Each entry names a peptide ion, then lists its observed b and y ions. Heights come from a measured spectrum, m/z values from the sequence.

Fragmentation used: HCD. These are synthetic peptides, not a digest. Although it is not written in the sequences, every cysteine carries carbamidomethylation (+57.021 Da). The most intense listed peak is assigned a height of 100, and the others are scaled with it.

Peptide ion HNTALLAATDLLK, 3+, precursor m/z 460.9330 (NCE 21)
147.113 3 y1
212.601 2 b4^2
252.109 2 b2
260.197 2 y2
269.143 5 b5^2
295.181 1 y5^2
325.685 16 b6^2
330.700 4 y6^2
353.157 2 b3
361.203 16 b7^2
366.219 11 y7^2
373.281 2 y3
396.722 4 b8^2
422.761 10 y8^2
424.194 23 b4
447.246 1 b9^2
479.303 1 y9^2
488.308 6 y4
537.278 100 b5
589.356 30 y5
622.366 2 y12^2
650.362 45 b6
660.393 57 y6
721.399 10 b7
731.430 69 y7
792.436 2 b8
844.514 11 y8
957.598 1 y9
1008.511 1 b10

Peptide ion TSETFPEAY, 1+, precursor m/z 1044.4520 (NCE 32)
182.081 10 y1
189.087 11 b2
253.118 9 y2
318.130 12 b3
382.161 7 y3
419.177 16 b4
479.214 100 y4
566.246 4 b5
626.282 11 y5
863.378 1 b8

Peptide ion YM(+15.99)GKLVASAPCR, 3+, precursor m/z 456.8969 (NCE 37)
175.119 27 y1
216.605 30 y3^2
252.123 2 y4^2
311.106 17 b2
335.150 19 y2
368.127 5 b3
432.202 100 y3
496.222 6 b4
501.282 1 y9^2
503.239 29 y4
590.271 70 y5
603.310 1 y11^2
609.307 8 b5
661.309 61 y6
708.375 2 b6
760.377 22 y7
779.412 1 b7
866.444 1 b8
873.461 12 y8

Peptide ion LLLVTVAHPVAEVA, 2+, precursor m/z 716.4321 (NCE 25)
189.123 40 y2
227.175 98 b2
340.259 74 b3
389.203 3 y4
397.214 4 y8^2
439.328 23 b4
497.272 5 y10^2
540.376 12 b5
557.853 5 b11^2
585.324 15 y6
622.374 44 b12^2
639.444 6 b6
671.908 9 b13^2
722.383 9 y7
793.420 21 y8
847.540 11 b8
892.489 24 y9
993.536 88 y10
1043.661 12 b10
1092.605 45 y11
1114.698 15 b11
1205.689 43 y12
1243.741 100 b12

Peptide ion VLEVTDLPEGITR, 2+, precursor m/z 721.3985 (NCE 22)
175.119 1 y1
213.160 35 b2
276.167 10 y2
336.687 1 y6^2
342.202 51 b3
389.251 1 y3
393.229 1 y7^2
441.271 25 b4
446.272 4 y4
501.267 1 y9^2
542.318 11 b5
550.801 2 y10^2
575.315 2 y5
615.322 16 y11^2
657.345 17 b6
671.864 5 y12^2
672.367 100 y6
770.429 24 b7
785.452 19 y7
867.482 1 b8
900.479 27 y8
996.525 1 b9
1001.526 53 y9
1053.546 1 b10
1100.595 21 y10
1166.630 2 b11
1229.637 19 y11
1267.678 1 b12
1342.721 1 y12

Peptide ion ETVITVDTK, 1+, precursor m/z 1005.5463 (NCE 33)
147.113 12 y1
231.098 27 b2
248.160 70 y2
330.166 92 b3
363.187 61 y3
443.250 31 b4
462.256 48 y4
544.298 25 b5
563.304 100 y5
643.366 7 b6
676.388 45 y6
758.393 8 b7
775.456 10 y7
876.504 4 y8